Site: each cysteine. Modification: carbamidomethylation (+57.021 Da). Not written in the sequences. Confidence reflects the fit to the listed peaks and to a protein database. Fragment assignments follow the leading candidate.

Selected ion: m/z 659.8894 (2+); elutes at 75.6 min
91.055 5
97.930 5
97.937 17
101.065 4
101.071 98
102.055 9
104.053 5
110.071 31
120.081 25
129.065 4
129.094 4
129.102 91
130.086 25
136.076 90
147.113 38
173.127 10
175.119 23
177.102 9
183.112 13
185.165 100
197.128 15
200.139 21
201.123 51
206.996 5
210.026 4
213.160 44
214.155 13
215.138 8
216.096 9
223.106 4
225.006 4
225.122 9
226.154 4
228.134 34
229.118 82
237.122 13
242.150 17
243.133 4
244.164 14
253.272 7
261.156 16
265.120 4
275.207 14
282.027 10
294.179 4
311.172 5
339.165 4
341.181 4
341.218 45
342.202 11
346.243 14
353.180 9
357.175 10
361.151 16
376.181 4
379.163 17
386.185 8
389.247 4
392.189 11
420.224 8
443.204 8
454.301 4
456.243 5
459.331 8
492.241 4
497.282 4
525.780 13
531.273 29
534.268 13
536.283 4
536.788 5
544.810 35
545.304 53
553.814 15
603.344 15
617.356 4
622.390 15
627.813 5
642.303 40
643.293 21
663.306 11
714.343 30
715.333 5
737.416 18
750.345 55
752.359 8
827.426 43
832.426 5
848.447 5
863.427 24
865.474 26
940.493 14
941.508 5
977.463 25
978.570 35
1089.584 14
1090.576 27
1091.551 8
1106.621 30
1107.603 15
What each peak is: 147.11 y1 +K, 275.21 y2 +K, 346.24 y3 +A, 459.33 y4 +L, 622.39 y5 +Y, 737.42 y6 +D, 865.47 y7 +Q, 978.57 y8 +L, 1106.62 y9 +Q, 553.81 y9²⁺, 603.34 y10²⁺ +V, 213.16 b2 +LV, 341.22 b3 +Q, 454.30 b4 +L, 129.10 y1-H2O, 130.09 y1-NH3, 848.45 y7-NH3, 1089.58 y9-NH3, 544.81 y9-H2O²⁺, 545.30 y9-NH3²⁺, 185.17 a2, 357.18 int. LQD, 101.07 Imm-Q, 136.08 Imm-Y
Top hit: LVQLQDYLAKK
Confidence: 99%
Next best: none found
Modified residues: none
Molecular formula: C61H103N15O17
Calculated monoisotopic mass: 1317.7656 Da
Error: -1.1 ppm
Share of listed intensity explained: 45%
Bond coverage: 10 of 10
Protein: Uncharacterized protein (NEMVEDRAFT_v1g248130, A7SYQ0)
Measured neutral mass: 1317.764 Da
Termini: one end was not made by the enzyme
Residues whose order the peaks leave open: none

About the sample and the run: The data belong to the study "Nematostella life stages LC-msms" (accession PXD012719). Taxonomy: Nematostella vectensis. The digest was prepared with trypsin. Note that the data were acquired on Q Exactive with HCD fragmentation.